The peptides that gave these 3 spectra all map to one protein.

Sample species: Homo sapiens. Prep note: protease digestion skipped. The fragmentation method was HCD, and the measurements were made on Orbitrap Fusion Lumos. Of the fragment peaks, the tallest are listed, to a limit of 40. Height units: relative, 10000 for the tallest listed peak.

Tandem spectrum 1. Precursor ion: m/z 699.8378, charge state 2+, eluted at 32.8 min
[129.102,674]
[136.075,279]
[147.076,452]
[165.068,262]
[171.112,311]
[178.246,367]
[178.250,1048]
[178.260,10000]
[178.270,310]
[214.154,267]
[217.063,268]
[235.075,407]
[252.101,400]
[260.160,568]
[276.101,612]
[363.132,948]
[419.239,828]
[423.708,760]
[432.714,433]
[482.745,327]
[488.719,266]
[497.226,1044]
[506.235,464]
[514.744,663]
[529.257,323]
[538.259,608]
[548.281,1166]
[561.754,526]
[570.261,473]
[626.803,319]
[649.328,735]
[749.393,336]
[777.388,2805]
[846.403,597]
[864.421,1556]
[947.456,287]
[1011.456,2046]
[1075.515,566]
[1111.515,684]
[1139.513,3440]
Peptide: RYVETQSM[+15.9949]QIGA
Confidence: firm
Peak identities: 147.08 is y2 | 260.16 is y3 | 419.24 is b3 | 548.28 is b4 | 649.33 is b5 | 777.39 is b6 | 864.42 is b7 | 432.71 is b7 2+ | 1011.46 is b8 | 506.24 is b8 2+ | 1139.51 is b9 | 570.26 is b9 2+ | 626.80 is b10 2+ | 846.40 is b7-H2O | 423.71 is b7-H2O 2+ | 947.46 is b8-CH4SO | 497.23 is b8-H2O 2+ | 1075.52 is b9-CH4SO | 749.39 is a6 | 1111.52 is a9 | 171.11 is int. IG | 217.06 is int. SM[+15.9949]-H2O | 235.08 is int. SM[+15.9949] | 276.10 is int. M[+15.9949]Q | 363.13 is int. QSM[+15.9949] | 136.08 is imm. Y

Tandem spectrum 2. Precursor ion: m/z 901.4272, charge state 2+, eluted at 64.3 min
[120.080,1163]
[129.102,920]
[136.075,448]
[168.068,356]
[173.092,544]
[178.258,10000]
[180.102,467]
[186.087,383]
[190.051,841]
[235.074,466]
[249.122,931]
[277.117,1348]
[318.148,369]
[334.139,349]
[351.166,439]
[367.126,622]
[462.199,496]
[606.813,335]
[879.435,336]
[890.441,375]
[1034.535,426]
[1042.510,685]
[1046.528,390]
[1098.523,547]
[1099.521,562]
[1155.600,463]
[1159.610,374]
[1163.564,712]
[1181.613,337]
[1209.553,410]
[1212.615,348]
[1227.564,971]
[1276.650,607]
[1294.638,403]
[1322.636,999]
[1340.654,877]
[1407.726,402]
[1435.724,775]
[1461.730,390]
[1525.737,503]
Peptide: FEGQLESDRFLLM[+15.9949]SGG
Confidence: firm
Peak identities: 367.13 is y4 | 1098.52 is y10 | 1227.56 is y11 | 1340.65 is y12 | 1525.74 is y14 | 277.12 is b2 | 334.14 is b3 | 462.20 is b4 | 1209.55 is b10 | 1322.64 is b11 | 1435.72 is b12 | 879.44 is y8-NH3 | 1163.56 is y11-CH4SO | 1276.65 is y12-CH4SO | 1461.73 is y14-CH4SO | 249.12 is a2 | 1294.64 is a11 | 1407.73 is a12 | 120.08 is imm. F | 1099.52 is y10 iso1

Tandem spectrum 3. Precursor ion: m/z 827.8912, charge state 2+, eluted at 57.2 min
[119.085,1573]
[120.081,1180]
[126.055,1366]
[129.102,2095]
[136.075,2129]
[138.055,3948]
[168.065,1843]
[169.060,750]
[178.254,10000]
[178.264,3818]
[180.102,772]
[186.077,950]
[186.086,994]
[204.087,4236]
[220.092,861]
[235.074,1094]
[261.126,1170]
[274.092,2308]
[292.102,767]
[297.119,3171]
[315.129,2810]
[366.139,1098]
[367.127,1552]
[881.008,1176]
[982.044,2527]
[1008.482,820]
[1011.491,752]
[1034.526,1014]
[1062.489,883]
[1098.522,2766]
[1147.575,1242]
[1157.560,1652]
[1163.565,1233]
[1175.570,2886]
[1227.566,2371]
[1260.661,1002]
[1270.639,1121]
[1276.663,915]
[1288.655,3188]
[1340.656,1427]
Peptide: EGQLESDRFLLM[+15.9949]SGG
Confidence: firm
Peak identities: 220.09 is y3 | 367.13 is y4 | 1011.49 is y9 | 1098.52 is y10 | 1227.57 is y11 | 1340.66 is y12 | 315.13 is b3 | 1062.49 is b9 | 1175.57 is b10 | 1288.66 is b11 | 1034.53 is y10-CH4SO | 1163.57 is y11-CH4SO | 169.06 is b2-H2O | 297.12 is b3-H2O | 1157.56 is b10-H2O | 1270.64 is b11-H2O | 1147.58 is a10 | 1260.66 is a11 | 120.08 is imm. F

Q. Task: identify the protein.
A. Reelin (RELN, P78509).